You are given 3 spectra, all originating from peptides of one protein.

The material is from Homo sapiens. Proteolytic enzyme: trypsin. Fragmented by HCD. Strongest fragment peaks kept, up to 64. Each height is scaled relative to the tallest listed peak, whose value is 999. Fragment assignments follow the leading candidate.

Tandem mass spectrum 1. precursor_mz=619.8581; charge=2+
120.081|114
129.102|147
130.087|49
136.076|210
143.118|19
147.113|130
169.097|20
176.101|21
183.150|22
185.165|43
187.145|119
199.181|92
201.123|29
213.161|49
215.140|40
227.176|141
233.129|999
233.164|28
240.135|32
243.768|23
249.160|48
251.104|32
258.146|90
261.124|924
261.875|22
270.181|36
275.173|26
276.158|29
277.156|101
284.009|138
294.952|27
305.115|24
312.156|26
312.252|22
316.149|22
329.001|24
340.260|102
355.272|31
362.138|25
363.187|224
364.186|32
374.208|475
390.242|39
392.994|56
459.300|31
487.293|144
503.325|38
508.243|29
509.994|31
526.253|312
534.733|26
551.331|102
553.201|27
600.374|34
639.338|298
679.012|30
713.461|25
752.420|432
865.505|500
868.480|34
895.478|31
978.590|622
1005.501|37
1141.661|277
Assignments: y1 at 147.113 | y2 at 276.158 | y3 at 363.187 | y4 at 526.253 | y5 at 639.338 | y6 at 752.420 | y7 at 865.505 | y8 at 978.590 | y9 at 1141.661 | b2 at 261.124 | b3 at 374.208 | b4 at 487.293 | b5 at 600.374 | b6 at 713.461 | y1-H2O at 129.102 | y1-NH3 at 130.087 | y2-H2O at 258.146 | y4-H2O at 508.243 | a2 at 233.129 | a4 at 459.300 | internal LL-CO at 199.181 | internal LL at 227.176 | internal YL-CO at 249.160 | internal YS at 251.104 | internal YL at 277.156 | internal LLL at 340.260 | internal IYS at 364.186 | internal YLL at 390.242 | internal YLLL at 503.325 | imm Y at 136.076
Matches:
1. PYLLLIYSEK - 0.99

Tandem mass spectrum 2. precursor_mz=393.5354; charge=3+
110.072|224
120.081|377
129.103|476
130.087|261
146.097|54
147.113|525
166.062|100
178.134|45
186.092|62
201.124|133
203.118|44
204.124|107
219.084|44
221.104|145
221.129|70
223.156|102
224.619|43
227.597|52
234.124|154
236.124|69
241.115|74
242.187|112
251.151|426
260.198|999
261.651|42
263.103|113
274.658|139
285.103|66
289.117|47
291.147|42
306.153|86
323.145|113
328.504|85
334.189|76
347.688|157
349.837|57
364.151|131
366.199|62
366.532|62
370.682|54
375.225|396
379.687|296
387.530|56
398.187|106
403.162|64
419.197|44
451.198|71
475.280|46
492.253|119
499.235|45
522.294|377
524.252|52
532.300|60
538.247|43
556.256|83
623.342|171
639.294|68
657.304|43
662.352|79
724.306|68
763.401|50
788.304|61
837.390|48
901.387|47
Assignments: y1 at 147.113 | y2 at 260.198 | y3 at 375.225 | y4 at 522.294 | y4^2 at 261.651 | y5 at 623.342 | b2 at 251.151 | b3 at 398.187 | b4 at 499.235 | b5 at 556.256 | b6 at 657.304 | y1-H2O at 129.103 | y1-NH3 at 130.087 | y2-H2O at 242.187 | y6-H2O at 662.352 | y7-H2O at 763.401 | y9-H2O^2 at 524.252 | b3-CH4SO at 334.189 | b4-H2O^2 at 241.115 | b5-H2O at 538.247 | b6-H2O at 639.294 | b8-H2O at 901.387 | b8-H2O^2 at 451.198 | a2 at 223.156 | prec-H2O^3 at 387.530 | internal FD at 263.103 | internal HM(ox) at 285.103 | internal TFD at 364.151 | imm H at 110.072 | imm F at 120.081
Matches:
1. LHM(ox)TGTFDLK - 0.99

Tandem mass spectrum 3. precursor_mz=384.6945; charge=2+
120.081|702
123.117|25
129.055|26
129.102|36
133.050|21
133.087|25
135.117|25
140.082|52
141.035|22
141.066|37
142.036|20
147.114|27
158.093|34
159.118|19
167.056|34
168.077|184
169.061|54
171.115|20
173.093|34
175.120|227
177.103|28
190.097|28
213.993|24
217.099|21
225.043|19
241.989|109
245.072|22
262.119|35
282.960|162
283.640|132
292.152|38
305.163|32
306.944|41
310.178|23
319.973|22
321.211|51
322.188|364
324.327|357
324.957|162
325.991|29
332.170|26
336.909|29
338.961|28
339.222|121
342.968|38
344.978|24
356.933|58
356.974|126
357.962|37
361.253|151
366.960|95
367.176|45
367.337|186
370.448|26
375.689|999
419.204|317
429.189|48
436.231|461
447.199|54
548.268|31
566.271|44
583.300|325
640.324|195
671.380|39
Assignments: y1 at 175.120 | y2 at 322.188 | y3 at 436.231 | y4 at 583.300 | y4^2 at 292.152 | y5 at 640.324 | b4 at 447.199 | y3-NH3 at 419.204 | y4-NH3 at 566.271 | y4-NH3^2 at 283.640 | b2-H2O at 168.077 | b2-NH3 at 169.061 | b4-H2O at 429.189 | a2 at 158.093 | a3 at 305.163 | prec-H2O^2 at 375.689 | internal FN at 262.119 | imm F at 120.081
Matches:
1. QGFNFR - 0.99

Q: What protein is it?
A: Serpin A12 (SERPINA12, Q8IW75).

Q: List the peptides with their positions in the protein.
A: QGFNFR (100-105), LHMTGTFDLK (311-320), PYLLLIYSEK (389-398).

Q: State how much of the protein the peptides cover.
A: covered=26; length=414 residues; coverage=6%